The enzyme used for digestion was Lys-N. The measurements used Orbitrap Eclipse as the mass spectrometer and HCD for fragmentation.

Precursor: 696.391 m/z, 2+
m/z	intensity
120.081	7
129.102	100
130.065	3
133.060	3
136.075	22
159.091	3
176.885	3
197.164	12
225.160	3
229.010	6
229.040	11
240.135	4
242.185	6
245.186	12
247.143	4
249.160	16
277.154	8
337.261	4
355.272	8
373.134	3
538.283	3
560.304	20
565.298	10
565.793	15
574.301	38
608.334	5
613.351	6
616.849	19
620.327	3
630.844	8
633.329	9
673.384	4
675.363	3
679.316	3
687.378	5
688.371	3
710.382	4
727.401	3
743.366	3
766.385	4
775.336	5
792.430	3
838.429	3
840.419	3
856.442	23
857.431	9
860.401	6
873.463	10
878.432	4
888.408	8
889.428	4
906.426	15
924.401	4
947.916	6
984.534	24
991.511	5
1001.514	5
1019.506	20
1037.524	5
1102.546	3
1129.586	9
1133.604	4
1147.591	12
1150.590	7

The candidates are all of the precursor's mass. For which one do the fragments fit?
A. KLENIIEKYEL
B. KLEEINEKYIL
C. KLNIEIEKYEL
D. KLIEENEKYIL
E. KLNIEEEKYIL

Pick D, KLIEENEKYIL. Matched b and y ions by option: 3 for A, 10 for B, 3 for C, 12 for D and 9 for E.

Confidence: 99%
Fragment annotation:
Y immonium	136.08
b2-NH3	225.16
b2	242.19
y2	245.19
int. YI-CO	249.16
int. YI	277.15
b3-H2O	337.26
b3	355.27
int. EEN	373.13
b9-H2O 2+	565.30
b9-NH3 2+	565.79
b9 2+	574.30
b5	613.35
b10 2+	630.84
prec-H2O 2+	687.38
b6-NH3	710.38
b6	727.40
b7-H2O	838.43
b7	856.44
b8	984.53
y8-H2O	1019.51
y8	1037.52
b9-H2O	1129.59
b9	1147.59
y9	1150.59